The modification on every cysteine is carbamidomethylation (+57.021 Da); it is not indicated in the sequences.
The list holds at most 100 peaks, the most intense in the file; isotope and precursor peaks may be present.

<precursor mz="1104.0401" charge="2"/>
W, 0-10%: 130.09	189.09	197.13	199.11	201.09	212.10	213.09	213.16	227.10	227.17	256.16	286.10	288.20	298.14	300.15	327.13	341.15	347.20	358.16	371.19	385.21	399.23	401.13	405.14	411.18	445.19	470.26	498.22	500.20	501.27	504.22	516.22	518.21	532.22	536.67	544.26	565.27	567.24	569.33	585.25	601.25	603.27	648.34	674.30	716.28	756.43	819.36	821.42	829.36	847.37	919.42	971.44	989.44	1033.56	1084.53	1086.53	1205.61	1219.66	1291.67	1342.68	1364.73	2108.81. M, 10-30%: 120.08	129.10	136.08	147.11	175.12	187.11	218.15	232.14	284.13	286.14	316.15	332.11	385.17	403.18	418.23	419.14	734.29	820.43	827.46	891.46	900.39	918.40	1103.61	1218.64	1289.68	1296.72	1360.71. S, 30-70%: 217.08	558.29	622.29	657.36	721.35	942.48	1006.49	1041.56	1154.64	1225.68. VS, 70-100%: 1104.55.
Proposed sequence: TDVSSEDLAALVDAVVGM(ox)AEAK (99%)
Chemical formula: C92H155N23O37S
Theoretical neutral mass: 2206.0675 Da
Error: -0.8 ppm
Matched intensity: 70%
Neutral mass: 2206.066 Da
Matched peaks: 129.10 [y1-H2O] | 130.09 [y1-NH3] | 147.11 [y1] | 187.11 [VS internal] | 189.09 [a2] | 201.09 [AE internal] | 213.16 [LV internal] | 217.08 [b2] | 218.15 [y2] | 256.16 [LAA internal] | 286.14 [VDA internal] | 298.14 [b3-H2O] | 300.15 [DLA internal] | 316.15 [b3] | 332.11 [SED internal] | 347.20 [y3] | 358.16 [EDL internal] | 371.19 [DLAA internal] | 385.17 [b4-H2O] | 399.23 [ALVD internal] | 403.18 [b4] | 405.14 [GM(ox)AE internal] | 418.23 [y4] | 419.14 [SSED internal] | 445.19 [SEDL internal] | 501.27 [y5-CH4SO] | 558.29 [y6-CH4SO] | 565.27 [y5] | 601.25 [b6-H2O] | 622.29 [y6] | 657.36 [y7-CH4SO] | 721.35 [y7] | 734.29 [b7] | 820.43 [y8] | 827.46 [y9-CH4SO] | 829.36 [b8-H2O] | 847.37 [b8] | 891.46 [y9] | 900.39 [b9-H2O] | 918.40 [b9] | 942.48 [y10-CH4SO] | 971.44 [b10-H2O] | 989.44 [b10] | 1006.49 [y10] | 1041.56 [y11-CH4SO] | 1084.53 [b11-H2O] | 1154.64 [y12-CH4SO] | 1218.64 [y12] | 1225.68 [y13-CH4SO] | 1289.68 [y13] | 1296.72 [y14-CH4SO] | 1360.71 [y14]

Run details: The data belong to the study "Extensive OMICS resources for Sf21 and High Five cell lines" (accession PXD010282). Species in the dataset: Spodoptera frugiperda and Trichoplusia ni. Protease for the digest: trypsin. These are deconvoluted peaks, so an ion of higher charge, the precursor included, can appear at its 1+ m/z.